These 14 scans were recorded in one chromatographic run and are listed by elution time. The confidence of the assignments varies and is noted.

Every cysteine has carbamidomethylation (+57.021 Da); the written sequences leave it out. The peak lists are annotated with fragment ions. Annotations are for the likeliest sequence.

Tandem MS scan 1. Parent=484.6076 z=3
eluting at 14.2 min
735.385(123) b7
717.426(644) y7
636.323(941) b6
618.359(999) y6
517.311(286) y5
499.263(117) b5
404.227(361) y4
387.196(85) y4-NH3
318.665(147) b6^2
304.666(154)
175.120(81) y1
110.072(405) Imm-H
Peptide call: LRDGGHVVTIATGR
How sure: 85%
Alternative assignments: VRDAGHVVTIATGR [10%]
The fragments do not clearly separate these candidates.
Chemical formula: C61H106N22O19; Intensity explained: 96%

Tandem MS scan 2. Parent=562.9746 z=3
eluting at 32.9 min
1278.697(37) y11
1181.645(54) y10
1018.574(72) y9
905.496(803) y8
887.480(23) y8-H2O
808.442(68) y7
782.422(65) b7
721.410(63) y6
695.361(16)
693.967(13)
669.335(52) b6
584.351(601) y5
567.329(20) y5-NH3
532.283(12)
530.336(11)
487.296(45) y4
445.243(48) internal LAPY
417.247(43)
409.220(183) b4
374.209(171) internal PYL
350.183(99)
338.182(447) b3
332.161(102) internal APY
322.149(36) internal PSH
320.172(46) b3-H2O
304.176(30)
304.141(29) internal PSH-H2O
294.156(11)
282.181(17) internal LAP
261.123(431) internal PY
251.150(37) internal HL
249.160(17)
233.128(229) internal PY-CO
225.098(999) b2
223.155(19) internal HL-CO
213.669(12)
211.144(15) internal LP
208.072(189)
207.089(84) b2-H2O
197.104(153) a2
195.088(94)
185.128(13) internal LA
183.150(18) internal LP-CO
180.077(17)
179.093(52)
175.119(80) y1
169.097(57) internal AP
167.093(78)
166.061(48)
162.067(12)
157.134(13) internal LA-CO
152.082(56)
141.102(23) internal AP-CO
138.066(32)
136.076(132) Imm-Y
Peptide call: SHLAPYLPSHPLAQR
How sure: 99%
Chemical formula: C77H119N23O20; Intensity explained: 86%

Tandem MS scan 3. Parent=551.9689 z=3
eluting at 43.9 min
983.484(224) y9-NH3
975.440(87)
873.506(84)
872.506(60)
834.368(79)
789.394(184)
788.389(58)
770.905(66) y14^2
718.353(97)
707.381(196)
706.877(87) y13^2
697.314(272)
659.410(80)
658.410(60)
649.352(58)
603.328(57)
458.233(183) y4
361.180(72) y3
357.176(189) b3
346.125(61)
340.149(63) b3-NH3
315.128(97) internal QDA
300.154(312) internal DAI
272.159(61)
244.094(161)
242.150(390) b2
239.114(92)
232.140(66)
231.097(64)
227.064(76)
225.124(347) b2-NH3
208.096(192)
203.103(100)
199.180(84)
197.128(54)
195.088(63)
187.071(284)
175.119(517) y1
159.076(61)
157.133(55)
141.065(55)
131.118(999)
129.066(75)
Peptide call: LQDAIISGELRPGER
How sure: 90%
Chemical formula: C70H120N22O24; Intensity explained: 39%

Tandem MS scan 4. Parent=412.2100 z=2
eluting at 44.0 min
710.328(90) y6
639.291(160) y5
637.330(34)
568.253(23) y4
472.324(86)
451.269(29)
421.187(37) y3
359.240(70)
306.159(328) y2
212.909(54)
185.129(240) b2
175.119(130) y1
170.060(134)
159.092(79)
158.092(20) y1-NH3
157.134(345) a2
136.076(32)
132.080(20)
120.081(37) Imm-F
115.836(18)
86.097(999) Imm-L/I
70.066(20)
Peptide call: LAAFDMR
How sure: 99%
Chemical formula: C36H58N10O10S; Intensity explained: 81%

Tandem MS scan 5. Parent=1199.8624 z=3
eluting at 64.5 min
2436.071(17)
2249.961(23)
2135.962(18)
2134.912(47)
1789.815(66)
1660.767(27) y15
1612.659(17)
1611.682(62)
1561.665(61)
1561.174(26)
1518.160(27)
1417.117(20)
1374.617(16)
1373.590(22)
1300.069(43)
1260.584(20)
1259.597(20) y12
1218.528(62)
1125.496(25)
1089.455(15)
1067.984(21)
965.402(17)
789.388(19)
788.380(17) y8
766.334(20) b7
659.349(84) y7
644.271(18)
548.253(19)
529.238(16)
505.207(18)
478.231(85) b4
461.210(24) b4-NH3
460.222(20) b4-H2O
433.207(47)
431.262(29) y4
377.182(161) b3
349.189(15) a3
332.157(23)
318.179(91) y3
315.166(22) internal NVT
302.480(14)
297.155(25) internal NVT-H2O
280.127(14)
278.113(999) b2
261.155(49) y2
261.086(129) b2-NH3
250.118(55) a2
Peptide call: YNVTSNSSFYSVDSEEGAWNTGREEEGGNLGNK
How sure: 90%
Chemical formula: C151H221N43O60; Intensity explained: 70%

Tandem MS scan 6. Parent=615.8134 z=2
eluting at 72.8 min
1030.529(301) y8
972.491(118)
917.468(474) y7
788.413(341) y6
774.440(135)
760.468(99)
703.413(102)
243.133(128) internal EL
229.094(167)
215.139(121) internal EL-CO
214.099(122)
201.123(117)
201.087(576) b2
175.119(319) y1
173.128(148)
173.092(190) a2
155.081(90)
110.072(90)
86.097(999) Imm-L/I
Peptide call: AELEELLEER
How sure: 90%
Chemical formula: C52H87N13O21; Intensity explained: 74%

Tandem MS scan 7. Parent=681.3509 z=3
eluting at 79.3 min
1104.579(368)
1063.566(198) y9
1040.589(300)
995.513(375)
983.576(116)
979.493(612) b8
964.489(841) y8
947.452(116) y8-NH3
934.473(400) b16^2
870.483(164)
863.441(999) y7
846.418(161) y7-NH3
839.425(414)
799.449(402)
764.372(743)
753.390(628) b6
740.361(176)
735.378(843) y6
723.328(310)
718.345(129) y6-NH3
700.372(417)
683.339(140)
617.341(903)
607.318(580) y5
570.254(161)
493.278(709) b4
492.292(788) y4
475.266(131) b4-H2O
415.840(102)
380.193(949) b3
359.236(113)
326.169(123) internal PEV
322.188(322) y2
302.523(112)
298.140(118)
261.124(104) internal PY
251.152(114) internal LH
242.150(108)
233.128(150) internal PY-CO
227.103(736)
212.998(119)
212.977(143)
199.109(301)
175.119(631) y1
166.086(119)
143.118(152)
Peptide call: ELHLPYPEVTQQDGIFR
How sure: 99%
Chemical formula: C93H140N24O28; Intensity explained: 57%
Apparently also in the isolation window: PEASANIGVVGLAVM[+15.9949]GSNLAR (3+, m/z 681.36): b2 227.10, b3 298.14, b6 570.25, y6 617.34, b7 683.34, b8 740.36, y7 764.37, b9 839.43, b11 995.51, y11 1104.58

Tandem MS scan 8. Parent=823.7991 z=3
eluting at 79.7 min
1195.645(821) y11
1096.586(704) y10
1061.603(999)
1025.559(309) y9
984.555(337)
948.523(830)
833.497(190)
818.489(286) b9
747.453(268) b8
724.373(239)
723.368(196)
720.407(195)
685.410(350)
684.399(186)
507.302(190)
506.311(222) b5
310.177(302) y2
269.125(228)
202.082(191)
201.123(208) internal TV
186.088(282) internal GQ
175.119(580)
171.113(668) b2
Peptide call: IGHVVLGAAAGQTVVADSTSVLIYK
How sure: 90%
Chemical formula: C111H185N29O34; Intensity explained: 46%

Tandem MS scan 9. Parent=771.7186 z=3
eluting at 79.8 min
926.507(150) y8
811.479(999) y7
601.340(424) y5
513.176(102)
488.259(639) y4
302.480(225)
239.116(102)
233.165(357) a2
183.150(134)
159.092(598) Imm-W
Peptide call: FIQNGQADVWNNDPLLGQQR
How sure: 60%

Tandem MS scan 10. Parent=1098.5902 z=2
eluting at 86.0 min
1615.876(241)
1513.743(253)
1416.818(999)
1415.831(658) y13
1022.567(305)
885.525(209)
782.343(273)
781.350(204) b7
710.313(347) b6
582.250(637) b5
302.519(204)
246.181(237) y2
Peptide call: [-17.0265]-QVENQQAPALLHAEPDLLVK
How sure: 60%

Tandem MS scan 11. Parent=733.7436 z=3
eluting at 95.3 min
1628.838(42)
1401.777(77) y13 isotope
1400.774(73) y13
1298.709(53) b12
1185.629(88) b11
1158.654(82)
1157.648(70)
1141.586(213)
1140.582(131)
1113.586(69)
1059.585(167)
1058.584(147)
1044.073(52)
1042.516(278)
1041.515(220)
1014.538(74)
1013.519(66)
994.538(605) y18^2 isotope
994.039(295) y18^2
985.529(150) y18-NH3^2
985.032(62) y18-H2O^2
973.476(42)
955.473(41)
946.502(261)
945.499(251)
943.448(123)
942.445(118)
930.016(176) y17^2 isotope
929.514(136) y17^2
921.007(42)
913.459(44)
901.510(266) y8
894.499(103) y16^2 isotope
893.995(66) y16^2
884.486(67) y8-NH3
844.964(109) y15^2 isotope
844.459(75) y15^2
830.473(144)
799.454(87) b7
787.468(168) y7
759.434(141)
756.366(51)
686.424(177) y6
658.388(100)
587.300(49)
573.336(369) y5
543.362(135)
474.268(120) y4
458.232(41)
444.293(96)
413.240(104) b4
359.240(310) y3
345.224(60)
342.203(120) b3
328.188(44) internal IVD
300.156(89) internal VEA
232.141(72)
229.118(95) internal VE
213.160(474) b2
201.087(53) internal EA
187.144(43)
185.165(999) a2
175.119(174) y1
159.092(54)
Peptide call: LVEAVMRPSTTLNTIVDALR
How sure: 99%
Chemical formula: C95H167N27O30S; Intensity explained: 62%
Apparently also in the isolation window: AGEVQRDWVVIDATDVVLGR (3+, m/z 733.39): y2 232.14, y3 345.22, y4 444.29, y5 543.36, y6 658.39, b7 756.37, y7 759.43, y8 830.47, b8 942.45, y9 945.50, b9 1041.52, y10 1058.58, b10 1140.58, y11 1157.65

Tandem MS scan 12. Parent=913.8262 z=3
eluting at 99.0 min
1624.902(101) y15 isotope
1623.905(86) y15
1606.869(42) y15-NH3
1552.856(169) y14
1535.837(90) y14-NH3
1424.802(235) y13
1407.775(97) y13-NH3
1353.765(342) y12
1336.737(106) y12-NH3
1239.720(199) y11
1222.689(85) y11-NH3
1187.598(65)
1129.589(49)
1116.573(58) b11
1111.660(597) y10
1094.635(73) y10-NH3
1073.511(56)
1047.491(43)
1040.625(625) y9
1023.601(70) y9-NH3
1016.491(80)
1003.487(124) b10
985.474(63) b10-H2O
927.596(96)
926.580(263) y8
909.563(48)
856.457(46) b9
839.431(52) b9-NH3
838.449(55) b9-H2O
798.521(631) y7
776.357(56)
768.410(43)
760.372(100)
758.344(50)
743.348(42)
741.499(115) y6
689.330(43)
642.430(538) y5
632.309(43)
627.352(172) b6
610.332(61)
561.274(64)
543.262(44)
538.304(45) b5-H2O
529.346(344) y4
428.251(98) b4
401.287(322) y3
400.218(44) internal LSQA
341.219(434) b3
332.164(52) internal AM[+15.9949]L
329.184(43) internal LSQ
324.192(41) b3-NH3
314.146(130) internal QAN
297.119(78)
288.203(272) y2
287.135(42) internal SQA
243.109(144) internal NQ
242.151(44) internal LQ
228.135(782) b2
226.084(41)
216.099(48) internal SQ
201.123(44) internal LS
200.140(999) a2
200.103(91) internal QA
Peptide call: NILSQAGTAM[+15.9949]LAQANQANQGVLQLLR
How sure: 99%
Chemical formula: C115H199N37O38S; Intensity explained: 89%

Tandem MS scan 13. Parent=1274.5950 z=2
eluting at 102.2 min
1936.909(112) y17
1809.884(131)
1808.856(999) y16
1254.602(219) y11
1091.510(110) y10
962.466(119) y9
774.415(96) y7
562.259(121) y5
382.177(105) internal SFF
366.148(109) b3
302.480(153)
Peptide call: MSFFVQPTQEVYEGMVIGENSR
How sure: 90%
Chemical formula: C112H170N28O36S2; Intensity explained: 88%

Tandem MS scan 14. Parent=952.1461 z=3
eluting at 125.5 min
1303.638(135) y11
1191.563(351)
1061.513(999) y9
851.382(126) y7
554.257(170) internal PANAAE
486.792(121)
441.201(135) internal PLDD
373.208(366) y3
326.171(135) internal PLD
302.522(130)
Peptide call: GLPANAAEVLDACVVALEPLDDFTPEK
How sure: 60%

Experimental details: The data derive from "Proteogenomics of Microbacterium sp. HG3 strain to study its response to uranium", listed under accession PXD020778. The sample comes from Microbacterium sp. Digestion protease: trypsin. Source instrument: Q Exactive HF.